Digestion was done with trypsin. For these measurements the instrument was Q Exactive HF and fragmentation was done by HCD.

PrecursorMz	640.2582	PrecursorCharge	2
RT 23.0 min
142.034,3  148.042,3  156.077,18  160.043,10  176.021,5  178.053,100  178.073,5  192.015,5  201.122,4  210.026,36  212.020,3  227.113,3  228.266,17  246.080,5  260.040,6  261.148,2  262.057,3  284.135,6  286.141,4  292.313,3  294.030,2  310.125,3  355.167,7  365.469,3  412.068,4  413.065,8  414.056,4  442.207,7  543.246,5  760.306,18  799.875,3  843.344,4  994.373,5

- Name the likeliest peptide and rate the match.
  1. GDLSM(ox)GC(cam)TSAGAH (prob. 99%)

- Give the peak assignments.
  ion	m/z
y1	156.077
y2	227.113
y3	284.135
y4	355.167
y5	442.207
y6	543.246
y8	760.306
y10	994.373
b3	286.141
y9-CH4SO	843.344

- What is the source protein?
  Superoxide dismutase [Cu-Zn] (LOC112452437, A0A6J1PGM8, Temnothorax curvispinosus), residues 106 to 118 (shared; other genes: 1).